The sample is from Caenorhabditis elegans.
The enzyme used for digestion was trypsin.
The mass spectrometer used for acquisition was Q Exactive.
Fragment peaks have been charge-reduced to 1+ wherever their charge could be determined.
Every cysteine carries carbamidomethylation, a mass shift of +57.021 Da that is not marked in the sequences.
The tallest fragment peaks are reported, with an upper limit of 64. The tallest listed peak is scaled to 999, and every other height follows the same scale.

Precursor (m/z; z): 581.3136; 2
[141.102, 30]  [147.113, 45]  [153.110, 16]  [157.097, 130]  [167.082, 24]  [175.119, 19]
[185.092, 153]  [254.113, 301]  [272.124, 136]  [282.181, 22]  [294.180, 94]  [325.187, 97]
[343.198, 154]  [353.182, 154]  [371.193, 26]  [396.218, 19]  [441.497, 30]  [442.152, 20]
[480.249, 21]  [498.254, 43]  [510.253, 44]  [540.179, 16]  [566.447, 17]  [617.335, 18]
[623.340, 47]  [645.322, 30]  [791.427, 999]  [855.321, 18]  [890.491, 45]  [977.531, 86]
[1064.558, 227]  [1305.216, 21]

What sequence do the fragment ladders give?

Precursor at m/z 581.3136 and 2+, hence neutral mass 1160.613 Da.

The y ions, taken from the C-terminus, build up from water plus a proton (19.018):
y1 147.113: +128.095 = K
y2 294.180: +147.067 = F
y4 510.253: +216.073 = a gap that may be D + T, or E + S (this step gives no order)
y5 623.340: +113.087 = L/I
y7 791.427: +168.087 = a gap that may be A + P (this step gives no order)
y8 890.491: +99.064 = V
y9 977.531: +87.040 = S
y10 1064.558: +87.027 = S
What is left from the last y ion to MH+: 97.06 = P

The b ions, taken from the N-terminus, build up from a proton (1.007):
b2 185.092: +184.085 = a gap that may be P + S (this step gives no order)
b3 272.124: +87.032 = S
b4 371.193: +99.069 = V

These steps get as far as PSSV(168.087 Da)L(216.073 Da)FK, leaving the gaps open. L is written for L/I.

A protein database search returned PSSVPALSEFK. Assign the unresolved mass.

- PA: calculated 168.090, observed 168.087
- SE: calculated 216.075, observed 216.073
Its calculated mass is 1160.608 Da, and the precursor gives 1160.613.

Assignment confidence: secure
Fragment matches: 791.427 y7, 254.113 b3-18, 1064.558 y10, 343.198 a4, 353.182 b4-18, 185.092 b2, 272.124 b3, 157.097 a2, 294.180 y2, 977.531 y9, 623.340 y5, 147.113 y1, 890.491 y8, 510.253 y4, 498.254 int(PALSE), 645.322 int(PALSEF), 371.193 b4, 167.082 b2-18, 282.181 int(PAL), 396.218 y7(2+)